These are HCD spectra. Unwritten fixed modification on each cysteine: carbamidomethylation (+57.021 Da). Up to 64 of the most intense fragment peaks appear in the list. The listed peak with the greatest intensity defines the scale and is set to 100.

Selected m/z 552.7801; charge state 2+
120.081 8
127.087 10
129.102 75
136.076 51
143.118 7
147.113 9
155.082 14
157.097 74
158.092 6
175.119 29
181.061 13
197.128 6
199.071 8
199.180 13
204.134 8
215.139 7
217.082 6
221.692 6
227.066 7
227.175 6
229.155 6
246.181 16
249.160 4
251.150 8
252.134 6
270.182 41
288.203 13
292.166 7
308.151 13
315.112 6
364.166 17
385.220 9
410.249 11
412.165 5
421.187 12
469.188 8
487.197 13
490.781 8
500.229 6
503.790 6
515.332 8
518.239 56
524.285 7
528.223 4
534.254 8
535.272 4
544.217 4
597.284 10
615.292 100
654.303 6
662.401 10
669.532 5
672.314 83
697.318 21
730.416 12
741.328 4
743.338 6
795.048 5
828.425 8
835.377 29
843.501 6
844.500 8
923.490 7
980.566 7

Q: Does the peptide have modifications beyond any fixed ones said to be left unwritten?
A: Yes, the peptide carries carbamylation on the N-terminus.

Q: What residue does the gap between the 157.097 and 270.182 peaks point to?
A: The step is 113.085; leucine or isoleucine (L/I) has residue mass 113.084 and matches it.

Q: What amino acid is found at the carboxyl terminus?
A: Lysine, written K.

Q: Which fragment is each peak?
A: [(615.29, "y6"), (672.31, "y7"), (129.10, "a1"), (157.10, "b1"), (518.24, "y5"), (136.08, "Imm-Y"), (270.18, "b2"), (835.38, "y8"), (364.17, "y3"), (155.08, "internal-GP"), (308.15, "y6(2+)"), (421.19, "y4"), (127.09, "internal-GP-CO"), (147.11, "y1"), (204.13, "y2"), (469.19, "internal-PPGCG"), (252.13, "internal-GPP"), (315.11, "internal-PGC"), (412.17, "internal-PPGC")]

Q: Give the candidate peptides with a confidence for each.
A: (+43.01)-LLYGPPGCGK (0.99)

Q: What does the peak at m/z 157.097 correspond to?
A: m/z 157.097 corresponds to b1, i.e. the first residue (L), charge 1+.

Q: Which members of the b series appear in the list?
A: b1 and b2.

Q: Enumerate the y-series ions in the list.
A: y1, y2, y3, y4, y5, y6, y7 and y8.